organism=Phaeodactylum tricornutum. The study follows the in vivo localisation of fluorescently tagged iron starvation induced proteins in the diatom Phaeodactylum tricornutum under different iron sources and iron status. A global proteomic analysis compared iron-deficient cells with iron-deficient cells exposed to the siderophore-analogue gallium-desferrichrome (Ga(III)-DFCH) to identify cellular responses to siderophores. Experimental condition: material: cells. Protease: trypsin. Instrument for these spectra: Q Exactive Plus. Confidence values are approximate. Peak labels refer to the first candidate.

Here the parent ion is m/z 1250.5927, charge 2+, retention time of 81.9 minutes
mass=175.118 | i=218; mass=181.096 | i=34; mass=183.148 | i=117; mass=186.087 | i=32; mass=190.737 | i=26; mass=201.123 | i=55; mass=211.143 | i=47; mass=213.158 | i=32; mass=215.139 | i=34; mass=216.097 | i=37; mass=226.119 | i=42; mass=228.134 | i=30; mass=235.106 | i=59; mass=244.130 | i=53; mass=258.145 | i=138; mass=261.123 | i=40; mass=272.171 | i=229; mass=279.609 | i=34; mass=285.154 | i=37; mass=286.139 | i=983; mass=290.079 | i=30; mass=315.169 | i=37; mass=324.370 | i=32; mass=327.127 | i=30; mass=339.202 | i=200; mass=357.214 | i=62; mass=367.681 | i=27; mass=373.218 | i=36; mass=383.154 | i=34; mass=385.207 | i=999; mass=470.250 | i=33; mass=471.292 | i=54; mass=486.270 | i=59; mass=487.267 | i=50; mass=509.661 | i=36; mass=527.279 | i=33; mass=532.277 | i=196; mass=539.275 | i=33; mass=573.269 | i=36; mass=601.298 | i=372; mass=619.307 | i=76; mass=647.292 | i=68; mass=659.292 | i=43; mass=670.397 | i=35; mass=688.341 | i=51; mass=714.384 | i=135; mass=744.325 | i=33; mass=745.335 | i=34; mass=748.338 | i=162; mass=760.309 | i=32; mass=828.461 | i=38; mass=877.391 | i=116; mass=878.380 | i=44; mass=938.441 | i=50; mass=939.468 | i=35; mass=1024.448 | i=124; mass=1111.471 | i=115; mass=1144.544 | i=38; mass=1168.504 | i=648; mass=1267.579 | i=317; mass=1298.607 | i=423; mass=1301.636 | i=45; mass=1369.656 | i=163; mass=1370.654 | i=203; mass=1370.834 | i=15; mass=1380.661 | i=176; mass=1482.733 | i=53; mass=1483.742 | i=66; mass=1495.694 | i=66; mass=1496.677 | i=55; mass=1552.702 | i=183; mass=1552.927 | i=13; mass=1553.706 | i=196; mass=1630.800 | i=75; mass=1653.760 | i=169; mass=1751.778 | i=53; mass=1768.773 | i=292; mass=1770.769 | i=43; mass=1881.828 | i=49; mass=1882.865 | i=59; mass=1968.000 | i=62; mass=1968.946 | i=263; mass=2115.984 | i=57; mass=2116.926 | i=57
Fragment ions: {"y1": 175.12, "y2": 272.17, "y3": 373.22, "y4": 487.27, "y5": 647.29, "y6": 748.34, "y7": 877.39, "y8": 1024.45, "y9": 1111.47, "y10": 1168.50, "y11": 1267.58, "y12": 1380.66, "y13": 1495.69, "y14": 1552.70, "y15": 1653.76, "y16": 1768.77, "y19": 2115.98, "b2": 286.14, "b3": 385.21, "b4": 532.28, "b5": 619.31, "b5-18": 601.30, "b6-18": 714.38, "a2": 258.15, "a3": 357.21, "int(SI)": 201.12, "int(IV)": 213.16, "int(NT)": 216.10, "int(VGS-18)": 226.12, "int(FS)": 235.11, "int(VGS)": 244.13, "y14+i": 1553.71}
Suggested sequence: [Carbamidomethyl]-IDVFSIDTGDIVGSFETC[Carbamidomethyl]NTPR
Confidence in the match: likely
Neutral mass: 2499.171 Da